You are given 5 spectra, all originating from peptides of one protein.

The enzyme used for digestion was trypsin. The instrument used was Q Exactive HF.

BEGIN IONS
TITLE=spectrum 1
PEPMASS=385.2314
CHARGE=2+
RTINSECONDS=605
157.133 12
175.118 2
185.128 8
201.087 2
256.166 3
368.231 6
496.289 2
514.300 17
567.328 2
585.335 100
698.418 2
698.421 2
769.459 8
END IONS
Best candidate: ALAEPLR - 95%
What each peak is: {"175.12": "y1", "514.30": "y4", "585.34": "y5", "698.42": "y6", "185.13": "b2", "256.17": "b3", "368.23": "y3-17", "496.29": "y4-18", "567.33": "y5-18", "157.13": "a2", "769.46": "prec", "201.09": "int. AE"}

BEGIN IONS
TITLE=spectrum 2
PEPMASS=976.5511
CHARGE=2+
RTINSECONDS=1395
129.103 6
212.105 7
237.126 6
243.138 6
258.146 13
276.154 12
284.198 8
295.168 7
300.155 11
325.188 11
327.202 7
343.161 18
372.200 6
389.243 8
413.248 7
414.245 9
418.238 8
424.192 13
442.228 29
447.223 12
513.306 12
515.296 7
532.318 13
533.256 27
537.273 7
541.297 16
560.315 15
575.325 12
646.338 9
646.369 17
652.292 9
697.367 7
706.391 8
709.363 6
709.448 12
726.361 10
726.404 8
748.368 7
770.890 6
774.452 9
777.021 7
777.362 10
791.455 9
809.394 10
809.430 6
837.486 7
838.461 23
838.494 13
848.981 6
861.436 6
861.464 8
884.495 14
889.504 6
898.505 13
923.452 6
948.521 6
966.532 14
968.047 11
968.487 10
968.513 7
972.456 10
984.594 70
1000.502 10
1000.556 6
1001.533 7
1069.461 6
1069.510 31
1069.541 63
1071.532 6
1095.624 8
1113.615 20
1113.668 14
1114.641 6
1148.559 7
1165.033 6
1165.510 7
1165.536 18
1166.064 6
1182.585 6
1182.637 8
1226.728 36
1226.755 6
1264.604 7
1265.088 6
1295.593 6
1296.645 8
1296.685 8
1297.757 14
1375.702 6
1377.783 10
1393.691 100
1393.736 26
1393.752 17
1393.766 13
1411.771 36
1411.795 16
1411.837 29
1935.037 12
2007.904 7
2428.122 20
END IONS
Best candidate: GVVDAVNALEPIKAWIEK - 99%
What each peak is: {"276.15": "y2", "389.24": "y3", "575.33": "y4", "646.37": "y5", "774.45": "y6", "984.59": "y8", "1113.62": "y9", "1226.73": "y10", "1297.76": "y11", "1411.80": "y12", "706.39": "y12^2+", "791.46": "y14^2+", "848.98": "y15^2+", "898.51": "y16^2+", "442.23": "b5", "541.30": "b6", "968.51": "b10", "1377.78": "b14", "258.15": "y2-18", "1095.62": "y9-18", "1393.77": "y12-18", "889.50": "y16-18^2+", "709.36": "b8-17", "129.10": "a2", "513.31": "a6", "968.05": "prec-17^2+"}

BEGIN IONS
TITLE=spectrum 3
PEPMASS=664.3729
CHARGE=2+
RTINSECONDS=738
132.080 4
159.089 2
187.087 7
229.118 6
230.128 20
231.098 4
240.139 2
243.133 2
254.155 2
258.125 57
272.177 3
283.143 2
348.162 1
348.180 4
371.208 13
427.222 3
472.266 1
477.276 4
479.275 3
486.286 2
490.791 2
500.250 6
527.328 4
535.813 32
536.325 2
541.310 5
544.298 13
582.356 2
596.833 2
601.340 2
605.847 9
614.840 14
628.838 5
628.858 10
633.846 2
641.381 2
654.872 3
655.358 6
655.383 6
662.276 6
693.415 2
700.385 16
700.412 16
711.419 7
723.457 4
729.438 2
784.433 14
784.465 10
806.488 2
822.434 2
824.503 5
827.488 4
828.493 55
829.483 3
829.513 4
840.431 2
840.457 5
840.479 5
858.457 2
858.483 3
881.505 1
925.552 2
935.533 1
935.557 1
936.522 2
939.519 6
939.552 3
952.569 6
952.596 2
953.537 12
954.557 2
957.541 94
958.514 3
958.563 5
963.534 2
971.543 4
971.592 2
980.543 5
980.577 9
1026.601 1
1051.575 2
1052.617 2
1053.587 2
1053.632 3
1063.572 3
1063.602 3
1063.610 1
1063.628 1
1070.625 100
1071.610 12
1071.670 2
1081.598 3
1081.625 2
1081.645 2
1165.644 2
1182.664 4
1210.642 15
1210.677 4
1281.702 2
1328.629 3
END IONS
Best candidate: AWIEKRPVTEV - 99%
What each peak is: {"348.18": "y3", "544.30": "y5", "700.41": "y6", "828.49": "y7", "957.54": "y8", "479.28": "y8^2+", "1070.63": "y9", "535.81": "y9^2+", "628.86": "y10^2+", "258.13": "b2", "371.21": "b3", "500.25": "b4", "784.43": "b6", "881.51": "b7", "980.58": "b8", "490.79": "b8^2+", "1081.63": "b9", "541.31": "b9^2+", "1210.64": "b10", "229.12": "y2-18", "939.52": "y8-18", "1052.62": "y9-18", "1053.59": "y9-17", "963.53": "b8-17", "1063.60": "b9-18", "596.83": "b10-18^2+", "230.13": "a2", "1182.66": "a10", "655.36": "prec-18^2+", "231.10": "int. TE", "243.13": "int. IE", "427.22": "int. PVTE", "527.33": "int. IEKR", "159.09": "immonium W"}

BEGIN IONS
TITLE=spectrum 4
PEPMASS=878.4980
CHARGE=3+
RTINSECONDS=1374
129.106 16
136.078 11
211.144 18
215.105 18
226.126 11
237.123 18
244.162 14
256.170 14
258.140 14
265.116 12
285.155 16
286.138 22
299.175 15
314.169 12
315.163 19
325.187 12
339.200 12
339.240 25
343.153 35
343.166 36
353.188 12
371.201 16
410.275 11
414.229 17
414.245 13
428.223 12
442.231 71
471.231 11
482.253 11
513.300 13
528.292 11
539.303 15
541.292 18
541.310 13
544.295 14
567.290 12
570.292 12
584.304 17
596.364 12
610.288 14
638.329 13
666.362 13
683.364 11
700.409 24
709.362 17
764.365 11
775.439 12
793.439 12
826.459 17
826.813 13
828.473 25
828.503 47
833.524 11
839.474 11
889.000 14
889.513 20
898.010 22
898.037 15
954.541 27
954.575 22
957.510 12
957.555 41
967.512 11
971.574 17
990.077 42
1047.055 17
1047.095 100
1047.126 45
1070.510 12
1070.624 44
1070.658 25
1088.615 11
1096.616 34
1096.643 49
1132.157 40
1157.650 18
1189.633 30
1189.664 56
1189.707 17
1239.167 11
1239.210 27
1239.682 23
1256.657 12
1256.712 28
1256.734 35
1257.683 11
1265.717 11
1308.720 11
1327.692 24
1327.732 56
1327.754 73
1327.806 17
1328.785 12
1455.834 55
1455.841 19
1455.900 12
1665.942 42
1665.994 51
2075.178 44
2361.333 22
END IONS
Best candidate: GVVDAVNALEPIKAWIEKRPVTEV - 99%
What each peak is: {"544.30": "y5", "700.41": "y6", "828.50": "y7", "957.56": "y8", "1070.62": "y9", "1256.71": "y10", "1327.73": "y11", "1455.83": "y12", "1665.99": "y14", "898.01": "y15^2+", "954.54": "y16^2+", "990.08": "y17^2+", "1047.10": "y18^2+", "1096.62": "y19^2+", "1132.16": "y20^2+", "1189.66": "y21^2+", "793.44": "y21^3+", "1239.21": "y22^2+", "256.17": "b3", "371.20": "b4", "442.23": "b5", "541.29": "b6", "839.47": "b9", "683.36": "y6-17", "1239.68": "y10-17", "889.00": "y15-18^2+", "889.51": "y15-17^2+", "2075.18": "y18-18", "2361.33": "y21-17", "353.19": "b4-18", "638.33": "b7-17", "709.36": "b8-17", "211.14": "int. PI", "215.11": "int. VD", "285.16": "int. AVN", "299.18": "int. NAL", "339.24": "int. PIK", "410.28": "int. PIKA", "414.25": "int. EKR"}

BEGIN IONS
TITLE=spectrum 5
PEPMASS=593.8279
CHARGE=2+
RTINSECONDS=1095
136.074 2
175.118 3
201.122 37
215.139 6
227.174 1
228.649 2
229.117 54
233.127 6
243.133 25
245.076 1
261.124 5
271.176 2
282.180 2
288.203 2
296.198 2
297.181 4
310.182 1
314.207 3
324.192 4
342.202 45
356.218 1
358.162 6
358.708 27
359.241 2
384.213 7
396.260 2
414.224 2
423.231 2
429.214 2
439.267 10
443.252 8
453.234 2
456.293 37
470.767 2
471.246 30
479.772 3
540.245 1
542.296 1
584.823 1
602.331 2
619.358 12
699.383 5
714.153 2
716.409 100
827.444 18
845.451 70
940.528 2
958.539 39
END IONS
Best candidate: DLLEPYPALR - 99%
What each peak is: {"175.12": "y1", "288.20": "y2", "359.24": "y3", "456.29": "y4", "619.36": "y5", "310.18": "y5^2+", "716.41": "y6", "358.71": "y6^2+", "845.45": "y7", "423.23": "y7^2+", "958.54": "y8", "479.77": "y8^2+", "229.12": "b2", "342.20": "b3", "471.25": "b4", "271.18": "y2-17", "439.27": "y4-17", "602.33": "y5-17", "699.38": "y6-17", "827.44": "y7-18", "414.22": "y7-18^2+", "940.53": "y8-18", "470.77": "y8-18^2+", "324.19": "b3-18", "453.23": "b4-18", "201.12": "a2", "314.21": "a3", "443.25": "a4", "584.82": "prec-18^2+", "215.14": "int. LE-28", "227.17": "int. LL", "233.13": "int. PY-28", "243.13": "int. LE", "261.12": "int. PY", "282.18": "int. PAL", "356.22": "int. LLE", "429.21": "int. PYPA", "542.30": "int. PYPAL", "136.07": "immonium Y"}

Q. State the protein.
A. Glutathione S-transferase S1 (GstS1, P41043).

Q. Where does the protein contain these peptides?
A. ALAEPLR (59-65), DLLEPYPALR (216-225), GVVDAVNALEPIKAWIEK (226-243), GVVDAVNALEPIKAWIEKRPVTEV (226-249), AWIEKRPVTEV (239-249).

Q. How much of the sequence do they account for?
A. 16% (41 of 249 residues).